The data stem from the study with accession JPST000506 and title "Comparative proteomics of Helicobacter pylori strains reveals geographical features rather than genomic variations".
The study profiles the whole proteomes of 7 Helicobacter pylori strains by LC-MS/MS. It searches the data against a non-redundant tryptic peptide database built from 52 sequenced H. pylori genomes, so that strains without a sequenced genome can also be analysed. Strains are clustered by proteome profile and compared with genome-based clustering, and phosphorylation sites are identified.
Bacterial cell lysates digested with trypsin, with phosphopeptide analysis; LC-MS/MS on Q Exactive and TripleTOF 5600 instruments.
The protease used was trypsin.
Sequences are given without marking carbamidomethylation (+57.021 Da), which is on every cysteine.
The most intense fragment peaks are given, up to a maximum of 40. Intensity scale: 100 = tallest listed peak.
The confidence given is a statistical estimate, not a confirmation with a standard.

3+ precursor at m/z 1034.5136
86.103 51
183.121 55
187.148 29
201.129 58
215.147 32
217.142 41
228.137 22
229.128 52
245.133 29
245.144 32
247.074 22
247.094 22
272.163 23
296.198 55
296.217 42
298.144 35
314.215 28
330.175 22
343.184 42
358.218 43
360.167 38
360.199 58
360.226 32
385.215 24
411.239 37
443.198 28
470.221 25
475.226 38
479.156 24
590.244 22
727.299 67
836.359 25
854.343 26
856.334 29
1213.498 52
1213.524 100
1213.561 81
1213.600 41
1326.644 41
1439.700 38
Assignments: 360.199 = y3; 475.226 = y4; 1213.561 = y10; 1326.644 = y11; 296.198 = b3-H2O; 272.163 = int. ASL
ID: VTLMDLSSSMLVGVAASLIPFLEHDDANR
P(correct): 90%
Modifications: none | Theoretical neutral mass: 3100.5573 Da | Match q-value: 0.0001 | Protein: Bifunctional DNA-directed RNA polymerase subunit beta-beta' (rpoBC, O25806) | Observed mass: 3100.519 Da | Residues whose order the peaks leave open: V1-L18, P20-D25, A27-R29